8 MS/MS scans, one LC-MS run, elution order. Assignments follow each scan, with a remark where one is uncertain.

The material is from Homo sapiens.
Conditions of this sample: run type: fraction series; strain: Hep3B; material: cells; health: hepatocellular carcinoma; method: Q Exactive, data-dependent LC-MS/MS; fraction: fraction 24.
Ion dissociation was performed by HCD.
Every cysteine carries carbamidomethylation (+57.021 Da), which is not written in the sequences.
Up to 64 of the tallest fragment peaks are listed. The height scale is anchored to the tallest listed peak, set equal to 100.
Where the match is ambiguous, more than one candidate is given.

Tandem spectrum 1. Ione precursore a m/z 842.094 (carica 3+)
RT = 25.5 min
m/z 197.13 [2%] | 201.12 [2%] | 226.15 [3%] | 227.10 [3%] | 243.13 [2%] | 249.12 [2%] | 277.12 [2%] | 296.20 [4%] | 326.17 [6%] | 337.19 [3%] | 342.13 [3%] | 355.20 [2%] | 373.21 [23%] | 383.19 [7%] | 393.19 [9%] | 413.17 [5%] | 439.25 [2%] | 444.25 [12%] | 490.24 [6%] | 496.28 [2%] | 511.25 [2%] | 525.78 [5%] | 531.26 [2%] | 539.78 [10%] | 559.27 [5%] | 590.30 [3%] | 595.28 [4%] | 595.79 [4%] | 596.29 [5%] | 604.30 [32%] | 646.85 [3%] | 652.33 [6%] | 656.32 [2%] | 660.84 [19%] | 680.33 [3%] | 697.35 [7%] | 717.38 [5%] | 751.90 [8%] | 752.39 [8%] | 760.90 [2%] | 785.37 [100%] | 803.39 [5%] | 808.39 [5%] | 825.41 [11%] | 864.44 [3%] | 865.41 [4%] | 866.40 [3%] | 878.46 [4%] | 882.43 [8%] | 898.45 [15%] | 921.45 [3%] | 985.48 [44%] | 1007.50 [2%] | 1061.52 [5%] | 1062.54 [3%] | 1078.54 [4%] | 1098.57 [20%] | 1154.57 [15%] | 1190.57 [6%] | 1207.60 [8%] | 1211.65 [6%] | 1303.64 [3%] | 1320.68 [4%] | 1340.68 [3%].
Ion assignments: 373.21 = y3, 444.25 = y4, 559.27 = y5, 785.37 = y7, 393.19 = y7^2, 898.45 = y8, 985.48 = y9, 1098.57 = y10, 1211.65 = y11, 1340.68 = y12, 355.20 = y3-H2O, 383.19 = b3-CH4SO, 197.13 = internal PV, 201.12 = internal LS, 227.10 = internal PE, 243.13 = internal EL, 326.17 = internal PVE, 342.13 = internal PED, 413.17 = internal PEDA, 439.25 = internal PVEL
Proposed sequence: [Acetyl]-M[Oxidation]KEEQVQGPVELLSIPEDAPEK - 90%
Molecular formula: C109H178N26O40S; Bonds covered: 9 of 21; Precursor neutral mass: 2523.260 Da; Order taken from the database: M1-V10, P16-E17, P20-K22

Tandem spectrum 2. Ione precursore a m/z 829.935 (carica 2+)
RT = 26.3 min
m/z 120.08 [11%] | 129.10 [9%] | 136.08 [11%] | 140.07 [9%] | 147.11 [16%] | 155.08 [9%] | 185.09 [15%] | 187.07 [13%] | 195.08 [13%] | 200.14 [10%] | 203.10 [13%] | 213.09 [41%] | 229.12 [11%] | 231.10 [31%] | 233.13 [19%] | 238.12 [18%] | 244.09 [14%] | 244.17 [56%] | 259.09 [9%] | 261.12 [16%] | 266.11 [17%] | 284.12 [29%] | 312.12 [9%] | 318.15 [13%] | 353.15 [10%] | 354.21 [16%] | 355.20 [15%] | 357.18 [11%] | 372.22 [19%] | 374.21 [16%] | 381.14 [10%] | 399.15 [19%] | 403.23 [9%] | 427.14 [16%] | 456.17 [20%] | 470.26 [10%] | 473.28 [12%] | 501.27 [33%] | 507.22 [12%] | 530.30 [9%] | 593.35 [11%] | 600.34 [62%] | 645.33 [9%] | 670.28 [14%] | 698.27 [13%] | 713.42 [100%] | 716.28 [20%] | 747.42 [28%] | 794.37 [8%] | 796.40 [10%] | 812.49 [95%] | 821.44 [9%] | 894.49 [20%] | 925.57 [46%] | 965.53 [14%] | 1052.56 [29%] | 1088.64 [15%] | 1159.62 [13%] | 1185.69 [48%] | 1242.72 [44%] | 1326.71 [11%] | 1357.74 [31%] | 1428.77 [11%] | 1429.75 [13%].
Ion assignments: 147.11 = y1, 244.17 = y2, 372.22 = y3, 501.27 = y4, 600.34 = y5, 713.42 = y6, 812.49 = y7, 925.57 = y8, 1088.64 = y9, 1185.69 = y10, 593.35 = y10^2, 1242.72 = y11, 1357.74 = y12, 1428.77 = y13, 231.10 = b2, 129.10 = y1-H2O, 354.21 = y3-H2O, 355.20 = y3-NH3, 213.09 = b2-H2O, 284.12 = b3-H2O, 399.15 = b4-H2O, 456.17 = b5-H2O, 716.28 = b7-H2O, 203.10 = a2, 155.08 = internal GP, 187.07 = internal AD, 229.12 = internal VE, 233.13 = internal PY-CO, 244.09 = internal ADG, 261.12 = internal PY, 318.15 = internal GPY, 357.18 = internal VEQ, 374.21 = internal PYL, 470.26 = internal IVEQ, 473.28 = internal PYLV, 136.08 = immonium Y
Proposed sequence: ETADGPYLVIVEQPK - 99%
Molecular formula: C75H119N17O25; Bonds covered: 13 of 14; Precursor neutral mass: 1657.855 Da; Order taken from the database: E1-T2

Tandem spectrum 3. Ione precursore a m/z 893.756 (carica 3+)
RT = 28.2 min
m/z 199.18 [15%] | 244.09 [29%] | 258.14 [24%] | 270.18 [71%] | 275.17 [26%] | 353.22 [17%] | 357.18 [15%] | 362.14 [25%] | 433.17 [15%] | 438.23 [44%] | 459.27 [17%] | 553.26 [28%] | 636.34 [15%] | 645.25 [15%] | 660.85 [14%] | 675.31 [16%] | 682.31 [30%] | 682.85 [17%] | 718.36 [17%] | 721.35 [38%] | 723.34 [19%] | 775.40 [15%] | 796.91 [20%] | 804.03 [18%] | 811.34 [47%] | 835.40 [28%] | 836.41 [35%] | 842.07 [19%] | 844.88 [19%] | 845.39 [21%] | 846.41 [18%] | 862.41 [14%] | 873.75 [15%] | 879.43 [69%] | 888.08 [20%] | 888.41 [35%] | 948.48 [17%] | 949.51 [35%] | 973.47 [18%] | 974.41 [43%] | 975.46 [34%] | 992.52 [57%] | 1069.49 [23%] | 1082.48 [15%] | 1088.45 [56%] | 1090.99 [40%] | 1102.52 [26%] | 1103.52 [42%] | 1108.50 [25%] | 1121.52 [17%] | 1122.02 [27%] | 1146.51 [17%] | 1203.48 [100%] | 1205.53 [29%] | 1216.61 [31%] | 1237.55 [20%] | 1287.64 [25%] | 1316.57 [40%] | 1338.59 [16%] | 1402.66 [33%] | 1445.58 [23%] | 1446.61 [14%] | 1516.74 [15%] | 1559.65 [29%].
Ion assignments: 275.17 = y2, 438.23 = y3, 553.26 = y4, 682.31 = y5, 811.34 = y6, 974.41 = y7, 1088.45 = y8, 1203.48 = y9, 1316.57 = y10, 1445.58 = y11, 1559.65 = y12, 1090.99 = y17^2, 1205.53 = y19^2, 804.03 = y19^3, 270.18 = b2, 636.34 = b5, 879.43 = b7, 992.52 = b8, 1121.52 = b18^2, 258.14 = y2-NH3, 1082.48 = y17-NH3^2, 1146.51 = y18-NH3^2, 353.22 = b3-H2O, 862.41 = b7-NH3, 888.08 = parent-NH3^3, 244.09 = internal EN, 357.18 = internal ENI, 888.41 = parent-NH3^3 iso1, 1122.02 = b18^2 iso1
Proposed sequence: [Carbamyl]-LLTQHENIKNEIDNYEEDYQK - 99%
Molecular formula: C115H175N31O43; Bonds covered: 16 of 20; Precursor neutral mass: 2678.246 Da; Order taken from the database: L1-L2, T3-Q4, E6-N7, Q20-K21

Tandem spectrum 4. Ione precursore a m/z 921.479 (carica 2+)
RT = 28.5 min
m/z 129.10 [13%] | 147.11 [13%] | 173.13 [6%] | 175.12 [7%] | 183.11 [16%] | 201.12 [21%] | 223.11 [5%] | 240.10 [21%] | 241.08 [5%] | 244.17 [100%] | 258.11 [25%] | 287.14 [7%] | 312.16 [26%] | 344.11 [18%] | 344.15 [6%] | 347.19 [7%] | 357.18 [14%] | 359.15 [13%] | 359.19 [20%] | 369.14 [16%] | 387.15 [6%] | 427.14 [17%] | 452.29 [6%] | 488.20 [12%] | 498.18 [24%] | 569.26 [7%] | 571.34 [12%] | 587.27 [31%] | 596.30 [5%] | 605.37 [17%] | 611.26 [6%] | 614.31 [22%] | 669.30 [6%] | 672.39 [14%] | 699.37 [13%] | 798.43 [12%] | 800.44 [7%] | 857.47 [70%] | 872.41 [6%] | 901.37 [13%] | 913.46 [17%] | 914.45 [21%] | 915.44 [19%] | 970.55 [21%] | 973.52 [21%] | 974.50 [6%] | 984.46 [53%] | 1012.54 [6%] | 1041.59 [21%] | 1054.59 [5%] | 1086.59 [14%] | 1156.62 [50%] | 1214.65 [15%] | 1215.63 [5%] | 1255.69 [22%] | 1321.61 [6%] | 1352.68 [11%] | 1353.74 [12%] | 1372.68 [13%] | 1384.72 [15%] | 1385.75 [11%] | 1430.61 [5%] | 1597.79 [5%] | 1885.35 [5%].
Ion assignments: 147.11 = y1, 244.17 = y2, 359.19 = y3, 571.34 = y5, 672.39 = y6, 800.44 = y7, 857.47 = y8, 970.55 = y9, 1041.59 = y10, 1156.62 = y11, 1255.69 = y12, 201.12 = b2, 587.27 = b5, 872.41 = b8, 129.10 = y1-H2O, 183.11 = b2-H2O, 312.16 = b3-H2O, 569.26 = b5-H2O, 669.30 = b6-NH3, 173.13 = a2, 240.10 = internal EQ-H2O, 258.11 = internal EQ, 287.14 = internal GQT, 344.15 = internal EVD, 357.18 = internal QEV, 359.15 = internal TEQ, 369.14 = internal EQE-H2O, 387.15 = internal EQE, 488.20 = internal TEQE
Proposed sequence: VTEQEVDAIGQTLVDPK - 99%
Molecular formula: C79H132N20O30; Bonds covered: 12 of 16; Precursor neutral mass: 1840.943 Da; Order taken from the database: V1-T2, E3-E5, L13-V14

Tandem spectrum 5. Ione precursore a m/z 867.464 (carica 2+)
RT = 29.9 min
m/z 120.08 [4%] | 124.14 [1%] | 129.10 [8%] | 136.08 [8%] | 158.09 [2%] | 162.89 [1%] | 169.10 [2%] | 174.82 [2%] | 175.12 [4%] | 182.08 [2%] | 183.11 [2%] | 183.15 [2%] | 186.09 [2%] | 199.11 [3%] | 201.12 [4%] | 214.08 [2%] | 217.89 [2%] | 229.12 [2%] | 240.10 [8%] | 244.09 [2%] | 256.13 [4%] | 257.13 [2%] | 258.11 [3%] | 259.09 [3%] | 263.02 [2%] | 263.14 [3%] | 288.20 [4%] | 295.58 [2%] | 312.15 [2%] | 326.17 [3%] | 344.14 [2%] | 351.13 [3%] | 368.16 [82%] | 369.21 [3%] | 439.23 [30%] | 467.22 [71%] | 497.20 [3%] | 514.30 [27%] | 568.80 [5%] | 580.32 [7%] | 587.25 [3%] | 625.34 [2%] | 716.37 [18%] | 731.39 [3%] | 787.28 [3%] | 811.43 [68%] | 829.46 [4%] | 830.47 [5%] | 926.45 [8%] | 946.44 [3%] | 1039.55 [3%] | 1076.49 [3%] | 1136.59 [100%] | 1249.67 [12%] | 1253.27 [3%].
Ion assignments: 175.12 = y1, 288.20 = y2, 514.30 = y4, 811.43 = y7, 926.45 = y8, 1039.55 = y9, 1136.59 = y10, 568.80 = y10^2, 1249.67 = y11, 625.34 = y11^2, 257.13 = b2, 158.09 = y1-NH3, 240.10 = b2-NH3, 368.16 = b3-NH3, 467.22 = b4-NH3, 580.32 = b5-NH3, 169.10 = internal PA, 201.12 = internal LD-CO, 229.12 = internal LD, 326.17 = internal PLD
Proposed sequence: QQQVLPLDPAEPEIR picked at isotope +1 - 80%; else Q[Deamidated]QQVLPLDPAEPEIR - 10%
Precursor neutral mass: 1732.913 Da (M+1 peak)

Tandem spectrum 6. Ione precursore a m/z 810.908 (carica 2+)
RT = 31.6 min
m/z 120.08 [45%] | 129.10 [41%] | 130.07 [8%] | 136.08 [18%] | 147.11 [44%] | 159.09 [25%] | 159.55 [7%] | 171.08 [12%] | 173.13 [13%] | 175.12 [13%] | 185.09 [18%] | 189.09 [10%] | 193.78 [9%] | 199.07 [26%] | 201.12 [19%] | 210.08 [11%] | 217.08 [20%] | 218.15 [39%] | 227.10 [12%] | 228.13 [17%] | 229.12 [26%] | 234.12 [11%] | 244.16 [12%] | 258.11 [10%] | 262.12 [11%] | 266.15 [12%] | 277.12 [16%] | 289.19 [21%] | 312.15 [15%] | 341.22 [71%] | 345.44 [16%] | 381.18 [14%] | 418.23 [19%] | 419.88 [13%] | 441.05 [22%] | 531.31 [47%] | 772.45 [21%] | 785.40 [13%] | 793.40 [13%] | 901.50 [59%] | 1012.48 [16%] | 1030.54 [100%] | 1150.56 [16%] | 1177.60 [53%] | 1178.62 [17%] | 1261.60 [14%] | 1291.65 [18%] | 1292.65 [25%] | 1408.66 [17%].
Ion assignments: 147.11 = y1, 218.15 = y2, 289.19 = y3, 418.23 = y4, 531.31 = y5, 772.45 = y7, 901.50 = y8, 1030.54 = y9, 1177.60 = y10, 1291.65 = y11, 217.08 = b2, 129.10 = y1-H2O, 201.12 = y2-NH3, 199.07 = b2-H2O, 312.15 = b3-H2O, 189.09 = a2, 228.13 = internal LN, 234.12 = internal NF-CO, 258.11 = internal EQ, 262.12 = internal NF, 277.12 = internal FE, 120.08 = immonium F, 1292.65 = y11 iso1
Proposed sequence: ESLNFEEQILEAAK - 99%
Molecular formula: C71H113N17O26; Bonds covered: 11 of 13; Precursor neutral mass: 1619.801 Da; Order taken from the database: E1-S2, Q8-I9

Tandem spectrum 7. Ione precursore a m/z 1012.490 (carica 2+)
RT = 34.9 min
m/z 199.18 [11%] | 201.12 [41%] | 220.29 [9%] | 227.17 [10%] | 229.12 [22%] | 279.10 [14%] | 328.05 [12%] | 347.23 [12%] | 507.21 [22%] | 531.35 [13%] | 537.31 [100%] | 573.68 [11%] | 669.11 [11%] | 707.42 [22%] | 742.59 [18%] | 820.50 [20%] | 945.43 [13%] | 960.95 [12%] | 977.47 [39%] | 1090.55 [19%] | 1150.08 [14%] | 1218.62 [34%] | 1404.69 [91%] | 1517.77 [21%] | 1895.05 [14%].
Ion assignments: 347.23 = y3, 531.35 = y5, 977.47 = y9, 1090.55 = y10, 1218.62 = y11, 1404.69 = y13, 1517.77 = y14, 229.12 = b2, 507.21 = b4, 201.12 = a2, 279.10 = internal YD
Proposed sequence: N[Deamidated]LYDIGEQLDSEDLASLK - 90%
Molecular formula: C87H138N20O35; Bonds covered: 8 of 17; Precursor neutral mass: 2022.965 Da; Order taken from the database: N1-L2, Y3-D4, G6-E7, D10-D13, L14-A15, S16-K18

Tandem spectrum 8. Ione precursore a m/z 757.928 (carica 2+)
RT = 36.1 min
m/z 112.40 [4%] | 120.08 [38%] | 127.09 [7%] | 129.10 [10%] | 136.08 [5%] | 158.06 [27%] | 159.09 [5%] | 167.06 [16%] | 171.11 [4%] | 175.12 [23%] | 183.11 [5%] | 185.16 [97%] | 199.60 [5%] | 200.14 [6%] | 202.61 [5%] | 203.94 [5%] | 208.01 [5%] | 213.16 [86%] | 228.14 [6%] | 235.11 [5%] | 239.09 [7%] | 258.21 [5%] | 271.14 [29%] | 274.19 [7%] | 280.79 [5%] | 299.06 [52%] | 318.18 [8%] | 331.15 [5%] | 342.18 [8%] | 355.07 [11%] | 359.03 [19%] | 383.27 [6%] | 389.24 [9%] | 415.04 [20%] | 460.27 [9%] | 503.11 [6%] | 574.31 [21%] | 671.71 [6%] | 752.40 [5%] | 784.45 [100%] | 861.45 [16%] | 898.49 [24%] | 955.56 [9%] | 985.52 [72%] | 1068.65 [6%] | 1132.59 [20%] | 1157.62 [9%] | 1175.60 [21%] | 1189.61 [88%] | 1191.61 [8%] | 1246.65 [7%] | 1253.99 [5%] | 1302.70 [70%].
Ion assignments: 175.12 = y1, 274.19 = y2, 460.27 = y3, 574.31 = y4, 784.45 = y6, 898.49 = y7, 985.52 = y8, 1132.59 = y9, 1189.61 = y10, 1302.70 = y11, 213.16 = b2, 383.27 = b4, 185.16 = a2, 171.11 = internal LG, 200.14 = internal IN-CO, 228.14 = internal IN, 318.18 = internal LGF, 120.08 = immonium F, 159.09 = immonium W
Proposed sequence: IVLGFSNPINWVR - 99%
Molecular formula: C72H111N19O17; Bonds covered: 10 of 12; Precursor neutral mass: 1513.841 Da; Order taken from the database: I1-V2, P8-I9